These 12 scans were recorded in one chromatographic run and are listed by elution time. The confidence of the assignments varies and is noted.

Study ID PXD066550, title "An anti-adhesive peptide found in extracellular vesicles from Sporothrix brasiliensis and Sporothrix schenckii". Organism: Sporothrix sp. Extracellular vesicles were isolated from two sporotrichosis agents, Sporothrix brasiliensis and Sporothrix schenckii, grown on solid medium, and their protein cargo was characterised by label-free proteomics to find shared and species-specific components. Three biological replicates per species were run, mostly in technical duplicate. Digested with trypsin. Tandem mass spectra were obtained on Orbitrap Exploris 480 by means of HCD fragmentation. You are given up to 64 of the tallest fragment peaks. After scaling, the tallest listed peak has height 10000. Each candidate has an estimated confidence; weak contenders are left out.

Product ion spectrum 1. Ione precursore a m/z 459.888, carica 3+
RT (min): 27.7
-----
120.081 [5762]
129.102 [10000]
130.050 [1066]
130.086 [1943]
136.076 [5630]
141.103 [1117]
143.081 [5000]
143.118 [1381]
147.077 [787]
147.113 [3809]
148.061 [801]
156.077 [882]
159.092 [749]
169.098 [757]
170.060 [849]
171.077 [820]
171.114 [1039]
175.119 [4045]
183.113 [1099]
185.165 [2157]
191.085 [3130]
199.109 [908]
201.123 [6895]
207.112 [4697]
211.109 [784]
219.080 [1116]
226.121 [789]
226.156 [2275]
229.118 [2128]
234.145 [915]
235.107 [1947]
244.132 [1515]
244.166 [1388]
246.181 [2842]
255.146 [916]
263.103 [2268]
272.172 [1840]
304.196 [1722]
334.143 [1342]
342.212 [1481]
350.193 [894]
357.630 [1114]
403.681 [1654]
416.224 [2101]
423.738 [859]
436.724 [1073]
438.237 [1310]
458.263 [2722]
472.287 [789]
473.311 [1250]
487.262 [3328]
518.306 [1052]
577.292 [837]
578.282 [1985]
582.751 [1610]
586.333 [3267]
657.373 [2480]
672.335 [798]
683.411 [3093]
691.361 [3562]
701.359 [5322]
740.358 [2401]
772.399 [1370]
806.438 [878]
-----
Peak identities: immonium Y (136.076), y1 (175.119), a2 (185.165), y5 (577.292), y10 2+ (582.751), y6 (740.358)
Candidate: IVGDDHYETATR at M+1, more likely than not, 65%
Observed mass: 1376.642 Da (M+1 peak)

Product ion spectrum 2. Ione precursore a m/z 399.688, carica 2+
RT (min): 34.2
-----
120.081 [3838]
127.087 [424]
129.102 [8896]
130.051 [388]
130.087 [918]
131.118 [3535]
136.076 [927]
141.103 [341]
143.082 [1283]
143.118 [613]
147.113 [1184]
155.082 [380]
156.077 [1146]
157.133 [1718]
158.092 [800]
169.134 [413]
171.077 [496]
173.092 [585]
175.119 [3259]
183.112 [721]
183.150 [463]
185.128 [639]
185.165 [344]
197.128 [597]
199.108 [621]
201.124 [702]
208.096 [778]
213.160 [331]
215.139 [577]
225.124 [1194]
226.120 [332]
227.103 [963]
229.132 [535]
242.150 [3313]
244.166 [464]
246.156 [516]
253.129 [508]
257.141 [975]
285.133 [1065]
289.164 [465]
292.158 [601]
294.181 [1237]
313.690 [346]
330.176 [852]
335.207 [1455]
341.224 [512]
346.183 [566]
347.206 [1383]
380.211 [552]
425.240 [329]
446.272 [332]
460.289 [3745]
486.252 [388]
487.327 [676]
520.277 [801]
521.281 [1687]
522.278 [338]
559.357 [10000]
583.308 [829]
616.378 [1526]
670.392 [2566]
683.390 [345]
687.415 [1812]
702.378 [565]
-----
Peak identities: none made
Candidate: unassigned
Observed mass: 797.361 Da

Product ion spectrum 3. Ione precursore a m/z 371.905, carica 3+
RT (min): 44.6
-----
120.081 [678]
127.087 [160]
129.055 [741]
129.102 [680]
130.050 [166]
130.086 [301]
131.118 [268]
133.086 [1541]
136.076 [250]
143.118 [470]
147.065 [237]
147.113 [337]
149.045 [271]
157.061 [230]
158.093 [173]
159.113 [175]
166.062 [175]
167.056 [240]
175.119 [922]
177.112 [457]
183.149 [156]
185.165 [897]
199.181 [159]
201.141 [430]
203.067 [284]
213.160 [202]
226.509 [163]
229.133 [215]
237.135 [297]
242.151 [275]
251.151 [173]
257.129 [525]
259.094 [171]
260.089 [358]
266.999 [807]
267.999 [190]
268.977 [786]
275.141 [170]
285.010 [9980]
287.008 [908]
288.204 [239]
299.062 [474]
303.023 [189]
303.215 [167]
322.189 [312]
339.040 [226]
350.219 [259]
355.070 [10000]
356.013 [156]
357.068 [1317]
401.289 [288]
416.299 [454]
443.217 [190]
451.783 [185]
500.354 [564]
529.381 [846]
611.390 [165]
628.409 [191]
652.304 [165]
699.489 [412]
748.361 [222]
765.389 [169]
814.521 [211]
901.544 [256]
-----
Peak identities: y1-H2O (129.102), y1-NH3 (130.086), y1 (147.113), a2 (185.165), b2 (213.160), y2 (303.215), y3 (416.299), y4 (529.381), y6 (699.489), y7 (814.521), y8 (901.544)
Candidate: LVSDGLIIRK, highly likely, 90%
Modifications: none
Observed mass: 1112.693 Da

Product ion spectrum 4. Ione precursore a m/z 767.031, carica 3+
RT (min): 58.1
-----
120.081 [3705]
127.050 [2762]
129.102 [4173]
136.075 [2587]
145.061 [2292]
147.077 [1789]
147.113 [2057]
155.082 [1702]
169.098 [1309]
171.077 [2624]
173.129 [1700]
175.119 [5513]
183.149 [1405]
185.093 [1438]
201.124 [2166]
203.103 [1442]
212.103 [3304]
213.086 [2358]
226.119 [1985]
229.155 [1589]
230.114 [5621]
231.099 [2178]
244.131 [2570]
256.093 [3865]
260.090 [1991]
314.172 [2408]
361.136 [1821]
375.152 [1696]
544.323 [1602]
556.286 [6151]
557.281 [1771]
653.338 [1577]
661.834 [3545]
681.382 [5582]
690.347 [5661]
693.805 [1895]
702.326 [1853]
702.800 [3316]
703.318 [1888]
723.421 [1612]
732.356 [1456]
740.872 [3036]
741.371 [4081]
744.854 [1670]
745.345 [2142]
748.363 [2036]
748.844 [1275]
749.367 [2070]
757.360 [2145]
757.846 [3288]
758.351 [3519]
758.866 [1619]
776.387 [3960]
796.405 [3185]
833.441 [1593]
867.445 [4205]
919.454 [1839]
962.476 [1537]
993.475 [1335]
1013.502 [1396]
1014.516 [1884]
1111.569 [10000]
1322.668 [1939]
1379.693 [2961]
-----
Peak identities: immonium F (120.081), b2-H2O (127.050), b2 (145.061), internal-GP (155.082), y1 (175.119), internal-ET-CO (203.103), internal-PN (212.103), internal-ET-H2O (213.086), internal-ATG (230.114), internal-ET (231.099), b3-H2O (256.093), internal-SGD (260.090), internal-TSGD (361.136), b4 (375.152), y9 2+ (556.286), y11 2+ (661.834), y5 (681.382), y12 2+ (690.347), y13-NH3 2+ (732.356), y13 2+ (740.872), y13 2+ isotope (741.371), y14 2+ (776.387), y6 (796.405), y7 (867.445), y18 2+ (962.476), y8 (1014.516), y9 (1111.569), y11 (1322.668), y12 (1379.693)
Candidate: GSETSGDLATGPNPFADQHQLR at M+1, almost certain, 98%
Modifications: none
Observed mass: 2298.071 Da (M+1 peak)

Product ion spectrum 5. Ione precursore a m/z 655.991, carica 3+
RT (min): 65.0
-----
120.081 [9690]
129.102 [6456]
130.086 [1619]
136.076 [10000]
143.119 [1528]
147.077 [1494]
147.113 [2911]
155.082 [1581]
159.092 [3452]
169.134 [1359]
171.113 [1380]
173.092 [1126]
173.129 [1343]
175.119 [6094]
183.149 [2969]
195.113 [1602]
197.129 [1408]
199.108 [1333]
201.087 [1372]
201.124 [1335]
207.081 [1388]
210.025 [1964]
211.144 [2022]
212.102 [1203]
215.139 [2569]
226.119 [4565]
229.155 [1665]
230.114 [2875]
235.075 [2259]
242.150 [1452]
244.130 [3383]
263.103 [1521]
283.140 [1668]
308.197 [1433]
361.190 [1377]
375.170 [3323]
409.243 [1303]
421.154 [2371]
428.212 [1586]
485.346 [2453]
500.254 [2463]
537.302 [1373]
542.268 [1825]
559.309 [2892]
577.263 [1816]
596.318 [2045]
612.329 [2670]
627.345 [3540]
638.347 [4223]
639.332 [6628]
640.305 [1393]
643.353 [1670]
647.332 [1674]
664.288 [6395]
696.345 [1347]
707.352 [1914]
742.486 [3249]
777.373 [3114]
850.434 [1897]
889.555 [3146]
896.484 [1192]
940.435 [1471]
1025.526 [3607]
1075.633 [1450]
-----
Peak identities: immonium Y (136.076), y1 (175.119), y5 (577.263), b5 (627.345), y6 (664.288), y7 (777.373), b8 (896.484), y8 (940.435), b9 (1025.526)
Candidate: LRDEIPTAEYLSSEADR at M+1, almost certain, 99%
Modifications: none
Observed mass: 1964.951 Da (M+1 peak)

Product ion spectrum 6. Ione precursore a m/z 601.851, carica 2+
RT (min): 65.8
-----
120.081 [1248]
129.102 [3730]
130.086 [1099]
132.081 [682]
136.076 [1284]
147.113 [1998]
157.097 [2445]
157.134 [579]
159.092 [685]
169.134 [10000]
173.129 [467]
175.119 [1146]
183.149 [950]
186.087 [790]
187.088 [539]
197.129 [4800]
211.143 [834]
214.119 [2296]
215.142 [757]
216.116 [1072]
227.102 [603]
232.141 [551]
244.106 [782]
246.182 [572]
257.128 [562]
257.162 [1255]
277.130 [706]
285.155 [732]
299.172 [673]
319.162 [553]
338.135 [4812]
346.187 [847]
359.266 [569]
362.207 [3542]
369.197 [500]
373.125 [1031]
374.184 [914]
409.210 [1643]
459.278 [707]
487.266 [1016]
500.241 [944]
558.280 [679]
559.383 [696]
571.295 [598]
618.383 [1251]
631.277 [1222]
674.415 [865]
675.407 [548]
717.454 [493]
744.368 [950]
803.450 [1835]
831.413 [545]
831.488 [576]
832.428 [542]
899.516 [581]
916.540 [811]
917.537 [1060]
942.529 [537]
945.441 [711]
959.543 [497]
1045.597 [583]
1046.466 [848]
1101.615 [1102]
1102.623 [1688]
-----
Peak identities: a2 (129.102), y1-NH3 (130.086), y1 (147.113), b2 (157.097), internal-GGA (186.087), b3 (214.119), y2 (246.182), a4 (257.162), b4 (285.155), internal-GGAL (299.172), y3 (359.266), y5 (559.383), y6 (674.415), y7 (803.450), y8-NH3 (899.516), y8 (916.540), y8 isotope (917.537), y11 (1101.615), y11 isotope (1102.623)
Candidate: VGGALEDSLLVK at M+2, almost certain, 99%
Modifications: none
Observed mass: 1201.687 Da (M+2 peak)

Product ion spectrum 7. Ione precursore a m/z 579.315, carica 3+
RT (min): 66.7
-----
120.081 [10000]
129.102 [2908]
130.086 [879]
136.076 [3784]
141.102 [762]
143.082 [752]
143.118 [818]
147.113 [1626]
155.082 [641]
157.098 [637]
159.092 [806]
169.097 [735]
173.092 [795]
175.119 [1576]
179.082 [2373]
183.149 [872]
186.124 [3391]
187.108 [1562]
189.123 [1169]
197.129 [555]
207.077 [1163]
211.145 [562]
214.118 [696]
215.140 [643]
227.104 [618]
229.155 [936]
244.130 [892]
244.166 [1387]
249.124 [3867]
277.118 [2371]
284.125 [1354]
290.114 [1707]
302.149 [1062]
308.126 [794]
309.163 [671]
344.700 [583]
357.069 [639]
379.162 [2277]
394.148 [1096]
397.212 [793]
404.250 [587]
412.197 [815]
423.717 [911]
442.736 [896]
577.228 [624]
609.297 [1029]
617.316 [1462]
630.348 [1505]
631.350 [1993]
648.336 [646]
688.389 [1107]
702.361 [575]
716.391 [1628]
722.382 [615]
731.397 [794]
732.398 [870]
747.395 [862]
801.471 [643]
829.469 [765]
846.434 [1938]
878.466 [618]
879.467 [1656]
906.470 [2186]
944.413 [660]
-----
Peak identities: immonium F (120.081), y1-H2O (129.102), y1-NH3 (130.086), y1 (147.113), y2-NH3 (244.130), b5 2+ (309.163), y6 (609.297), b5 (617.316), a6 (688.389), b6 (716.391), y7 (722.382), a7 (801.471), b7 (829.469), y9 (906.470)
Candidate: FRGQQVLPSIGFGSNK at M+1, highly likely, 90%
Modifications: none
Observed mass: 1734.923 Da (M+1 peak)

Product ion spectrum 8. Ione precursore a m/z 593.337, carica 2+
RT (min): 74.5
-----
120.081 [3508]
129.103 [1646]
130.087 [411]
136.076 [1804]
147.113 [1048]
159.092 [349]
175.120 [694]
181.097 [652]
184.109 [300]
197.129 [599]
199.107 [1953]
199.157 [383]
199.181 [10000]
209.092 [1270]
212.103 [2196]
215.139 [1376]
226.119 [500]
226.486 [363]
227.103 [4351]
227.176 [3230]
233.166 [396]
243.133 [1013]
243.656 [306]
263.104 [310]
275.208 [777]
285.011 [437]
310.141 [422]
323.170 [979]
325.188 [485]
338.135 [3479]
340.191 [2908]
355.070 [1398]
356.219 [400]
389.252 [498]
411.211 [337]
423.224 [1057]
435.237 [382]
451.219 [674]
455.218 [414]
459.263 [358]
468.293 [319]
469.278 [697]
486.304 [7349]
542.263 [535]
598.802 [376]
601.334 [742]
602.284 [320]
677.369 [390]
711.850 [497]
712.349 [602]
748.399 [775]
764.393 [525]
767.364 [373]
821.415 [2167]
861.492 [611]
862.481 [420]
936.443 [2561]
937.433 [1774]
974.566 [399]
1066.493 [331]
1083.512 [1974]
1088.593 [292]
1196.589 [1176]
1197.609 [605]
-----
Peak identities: immonium Y (136.076), y1 (175.120), a2 (184.109), b2 (212.103), b3 (325.188), y3 (435.237), y5 (677.369), y6 (748.399), y7 (861.492), y8 (974.566), y9 (1088.593)
Candidate: PNILALEPYR, highly likely, 85%
Modifications: none
Observed mass: 1184.659 Da

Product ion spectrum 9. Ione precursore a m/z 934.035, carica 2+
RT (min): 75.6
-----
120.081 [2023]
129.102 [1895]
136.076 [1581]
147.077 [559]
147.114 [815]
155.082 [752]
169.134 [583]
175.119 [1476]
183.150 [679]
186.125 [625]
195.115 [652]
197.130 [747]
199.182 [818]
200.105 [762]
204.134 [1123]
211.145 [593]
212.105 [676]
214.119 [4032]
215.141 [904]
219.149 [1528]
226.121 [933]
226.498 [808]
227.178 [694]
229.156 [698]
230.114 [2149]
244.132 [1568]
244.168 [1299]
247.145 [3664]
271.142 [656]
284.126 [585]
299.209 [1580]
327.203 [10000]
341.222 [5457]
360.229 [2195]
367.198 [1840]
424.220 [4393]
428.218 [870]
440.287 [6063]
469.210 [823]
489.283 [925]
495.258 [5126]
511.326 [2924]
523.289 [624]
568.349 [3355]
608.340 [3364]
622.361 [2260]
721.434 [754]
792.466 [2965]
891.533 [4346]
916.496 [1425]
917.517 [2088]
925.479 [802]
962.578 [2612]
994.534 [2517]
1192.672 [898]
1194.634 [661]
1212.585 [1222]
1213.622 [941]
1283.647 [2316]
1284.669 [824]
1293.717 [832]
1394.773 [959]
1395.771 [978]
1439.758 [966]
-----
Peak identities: none made
Candidate: unidentified
Observed mass: 1866.055 Da

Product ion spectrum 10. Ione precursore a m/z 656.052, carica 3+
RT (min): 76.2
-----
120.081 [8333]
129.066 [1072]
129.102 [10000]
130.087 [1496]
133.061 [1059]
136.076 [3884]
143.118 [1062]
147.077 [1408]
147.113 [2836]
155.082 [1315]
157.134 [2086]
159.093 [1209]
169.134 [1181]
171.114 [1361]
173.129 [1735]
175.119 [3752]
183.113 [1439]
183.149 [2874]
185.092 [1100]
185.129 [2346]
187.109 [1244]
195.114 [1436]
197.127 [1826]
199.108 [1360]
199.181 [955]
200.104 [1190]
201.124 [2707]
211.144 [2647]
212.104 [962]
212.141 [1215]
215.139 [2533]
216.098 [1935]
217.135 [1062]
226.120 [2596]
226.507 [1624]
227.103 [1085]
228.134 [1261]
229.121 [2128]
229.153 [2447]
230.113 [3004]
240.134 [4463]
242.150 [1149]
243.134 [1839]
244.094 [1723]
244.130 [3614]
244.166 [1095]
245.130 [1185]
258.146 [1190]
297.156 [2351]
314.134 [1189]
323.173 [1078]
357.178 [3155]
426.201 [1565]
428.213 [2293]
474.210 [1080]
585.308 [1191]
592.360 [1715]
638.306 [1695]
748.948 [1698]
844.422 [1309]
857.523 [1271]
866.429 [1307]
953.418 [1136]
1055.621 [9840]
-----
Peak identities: y1 (175.119), a2 (201.124), b2 (229.121), b3 (357.178), y11 2+ (592.360), y14 2+ (748.948), y8 (857.523), y10 (1055.621)
Candidate: LDQLALEKPTGANTLLLR, more likely than not, 80%
Observed mass: 1965.134 Da

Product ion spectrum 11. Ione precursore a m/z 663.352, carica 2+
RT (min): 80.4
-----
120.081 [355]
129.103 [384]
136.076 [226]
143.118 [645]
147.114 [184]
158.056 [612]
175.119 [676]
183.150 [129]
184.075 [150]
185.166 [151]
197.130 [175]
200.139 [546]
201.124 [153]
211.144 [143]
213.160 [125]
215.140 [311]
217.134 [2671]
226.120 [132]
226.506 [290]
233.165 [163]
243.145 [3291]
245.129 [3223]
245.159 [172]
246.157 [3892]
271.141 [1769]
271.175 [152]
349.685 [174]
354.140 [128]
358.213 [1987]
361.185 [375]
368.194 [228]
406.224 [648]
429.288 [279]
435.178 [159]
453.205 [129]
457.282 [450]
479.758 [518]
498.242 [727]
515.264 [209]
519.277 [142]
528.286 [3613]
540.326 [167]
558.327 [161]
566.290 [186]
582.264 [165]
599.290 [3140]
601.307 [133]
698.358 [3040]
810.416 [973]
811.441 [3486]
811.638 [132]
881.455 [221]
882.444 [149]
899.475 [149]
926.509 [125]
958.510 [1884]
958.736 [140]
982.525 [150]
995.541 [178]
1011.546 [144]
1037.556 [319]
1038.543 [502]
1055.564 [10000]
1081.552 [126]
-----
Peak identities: immonium F (120.081), b2 (158.056), y1 (175.119), internal-IP-CO (183.150), internal-LV-CO (185.166), internal-VT (201.124), internal-IP (211.144), internal-LV (213.160), internal-PF-CO (217.134), a3 (243.145), internal-PF (245.129), y2 (246.157), b3 (271.141), y6 2+ (349.685), internal-THD (354.140), internal-IPF (358.213), y3 (361.185), b4 (368.194), y7 2+ (406.224), internal-PFLV (457.282), y8 2+ (479.758), y4 (498.242), b5 (515.264), y9-H2O 2+ (519.277), y9 2+ (528.286), internal-PFLVT (558.327), y5-NH3 (582.264), y5 (599.290), y6 (698.358), y7 (811.441), y8 (958.510), y9-H2O (1037.556), y9-NH3 (1038.543), y9 (1055.564)
Candidate: [+43.0058]-GGIPFLVTHDAR, highly likely, 85%
Modifications: carbamylation on the N-terminus
Observed mass: 1324.689 Da

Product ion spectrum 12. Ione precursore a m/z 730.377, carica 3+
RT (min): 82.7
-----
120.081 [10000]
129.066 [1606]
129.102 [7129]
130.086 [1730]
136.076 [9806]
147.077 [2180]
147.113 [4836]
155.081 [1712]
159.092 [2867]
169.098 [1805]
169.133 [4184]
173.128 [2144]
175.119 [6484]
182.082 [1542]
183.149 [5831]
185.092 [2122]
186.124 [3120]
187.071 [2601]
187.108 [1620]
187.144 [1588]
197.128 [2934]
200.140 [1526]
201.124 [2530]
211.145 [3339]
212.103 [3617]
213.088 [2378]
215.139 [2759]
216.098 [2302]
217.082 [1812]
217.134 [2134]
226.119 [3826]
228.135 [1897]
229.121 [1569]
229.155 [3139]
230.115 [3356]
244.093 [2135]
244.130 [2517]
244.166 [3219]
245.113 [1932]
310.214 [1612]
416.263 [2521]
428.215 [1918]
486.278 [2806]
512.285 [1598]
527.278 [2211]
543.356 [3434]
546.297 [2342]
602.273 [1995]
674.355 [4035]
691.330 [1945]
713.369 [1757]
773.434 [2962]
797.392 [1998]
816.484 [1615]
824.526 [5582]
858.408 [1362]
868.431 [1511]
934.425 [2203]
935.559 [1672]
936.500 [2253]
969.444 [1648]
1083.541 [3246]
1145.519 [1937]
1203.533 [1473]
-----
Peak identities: immonium Y (136.076), y1 (175.119), y6 (546.297), b10 2+ (602.273), y8 (674.355), y9 (773.434), y17 2+ (858.408), b10 (1203.533)
Candidate: YPVIDHEYDALVVGAGGSGLR at M+1, more likely than not, 70%
Observed mass: 2188.109 Da (M+1 peak)